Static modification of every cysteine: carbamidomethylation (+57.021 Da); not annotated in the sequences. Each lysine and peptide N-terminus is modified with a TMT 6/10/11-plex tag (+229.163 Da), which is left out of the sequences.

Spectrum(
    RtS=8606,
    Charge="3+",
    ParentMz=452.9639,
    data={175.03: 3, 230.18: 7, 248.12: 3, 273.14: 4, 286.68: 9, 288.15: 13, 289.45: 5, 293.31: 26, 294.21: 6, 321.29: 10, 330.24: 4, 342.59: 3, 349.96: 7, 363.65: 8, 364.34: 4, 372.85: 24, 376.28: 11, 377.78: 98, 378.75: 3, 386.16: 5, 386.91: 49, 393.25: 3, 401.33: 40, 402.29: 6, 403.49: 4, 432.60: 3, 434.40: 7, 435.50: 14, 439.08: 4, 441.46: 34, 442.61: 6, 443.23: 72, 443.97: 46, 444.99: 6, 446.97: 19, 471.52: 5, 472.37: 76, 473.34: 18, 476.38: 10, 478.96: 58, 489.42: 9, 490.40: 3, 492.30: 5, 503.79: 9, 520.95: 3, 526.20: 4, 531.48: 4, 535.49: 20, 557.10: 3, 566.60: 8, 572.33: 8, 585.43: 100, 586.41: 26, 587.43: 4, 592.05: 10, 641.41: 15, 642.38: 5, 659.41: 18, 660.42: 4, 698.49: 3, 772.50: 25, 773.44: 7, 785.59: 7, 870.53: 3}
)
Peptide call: TIQSIIAIIR (near certain)
Formula: C59[13C]4H114N15[15N]O16
Monoisotopic mass: 1355.8703 Da
Cleavages seen: 7 of 9
Measured neutral mass: 1355.870 Da
Order taken from the database: T1-Q3
Assigned peaks: 288.15 y2, 401.33 y3, 472.37 y4, 585.43 y5, 293.31 y5^2+, 698.49 y6, 349.96 y6^2+, 785.59 y7, 393.25 y7^2+, 572.33 b3, 286.68 b3^2+, 659.41 b4, 772.50 b5, 386.91 b5^2+, 443.23 b6^2+, 478.96 b7^2+, 535.49 b8^2+, 592.05 b9^2+, 641.41 b4-H2O, 377.78 b5-H2O^2+, 446.97 p-H2O^3+, 402.29 y3 isotope, 473.34 y4 isotope, 586.41 y5 isotope, 660.42 b4 isotope, 773.44 b5 isotope

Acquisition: Taxon: Homo sapiens. The protease used was trypsin. MS/MS on Orbitrap Fusion, fragmentation by CID. Fragment tolerance: 0.5 m/z.